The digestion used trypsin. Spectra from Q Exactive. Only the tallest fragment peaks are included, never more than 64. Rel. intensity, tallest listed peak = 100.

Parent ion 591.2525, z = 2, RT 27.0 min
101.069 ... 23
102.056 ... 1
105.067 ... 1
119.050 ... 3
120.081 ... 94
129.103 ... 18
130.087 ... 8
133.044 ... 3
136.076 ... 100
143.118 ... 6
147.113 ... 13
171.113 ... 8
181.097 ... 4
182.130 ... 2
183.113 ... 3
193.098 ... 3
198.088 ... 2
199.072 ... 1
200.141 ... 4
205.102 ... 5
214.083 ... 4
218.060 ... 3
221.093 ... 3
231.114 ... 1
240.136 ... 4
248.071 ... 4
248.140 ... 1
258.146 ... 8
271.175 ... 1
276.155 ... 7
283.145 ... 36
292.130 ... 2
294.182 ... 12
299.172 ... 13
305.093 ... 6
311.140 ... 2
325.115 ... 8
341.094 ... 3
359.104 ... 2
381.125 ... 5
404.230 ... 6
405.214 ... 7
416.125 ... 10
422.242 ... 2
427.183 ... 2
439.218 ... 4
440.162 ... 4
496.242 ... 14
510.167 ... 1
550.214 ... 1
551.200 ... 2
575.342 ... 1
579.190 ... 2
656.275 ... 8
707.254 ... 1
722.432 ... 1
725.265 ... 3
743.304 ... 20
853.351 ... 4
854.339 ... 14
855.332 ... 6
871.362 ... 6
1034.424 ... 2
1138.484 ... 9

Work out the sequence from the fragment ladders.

Converting the precursor at m/z 591.2525 (2+) to neutral mass gives 1180.490 Da.

y-ion series, C-terminus onward, starting at 19.018 (water plus a proton):
y1 147.113: +128.095 = K
y2 276.155: +129.042 = E
y3 439.218: +163.063 = Y
y4 496.242: +57.024 = G
y5 656.275: +160.033 = C(+57.02)
y6 743.304: +87.029 = S
y7 871.362: +128.058 = Q
y8 1034.424: +163.062 = Y
Going from the last y ion to the whole peptide (MH+): 147.07 = F

Matched peptide: FYQSC[Carbamidomethyl]GYEK. Calculated mass: 1180.486 Da.

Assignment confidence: 0.99
Ion assignments: 102.056 -> E immonium, 120.081 -> F immonium, 129.103 -> y1-H2O, 130.087 -> y1-NH3, 133.044 -> C(cam) immonium, 136.076 -> Y immonium, 147.113 -> y1, 193.098 -> GY-CO internal, 218.060 -> C[Carbamidomethyl]G internal, 221.093 -> GY internal, 248.071 -> SC[Carbamidomethyl] internal, 258.146 -> y2-H2O, 276.155 -> y2, 283.145 -> a2, 292.130 -> YQ internal, 305.093 -> SC[Carbamidomethyl]G internal, 311.140 -> b2, 381.125 -> C[Carbamidomethyl]GY internal, 427.183 -> y7-H2O(2+), 439.218 -> y3, 496.242 -> y4, 510.167 -> C[Carbamidomethyl]GYE internal, 656.275 -> y5, 725.265 -> b6-H2O, 743.304 -> y6, 853.351 -> y7-H2O, 854.339 -> y7-NH3, 871.362 -> y7, 1034.424 -> y8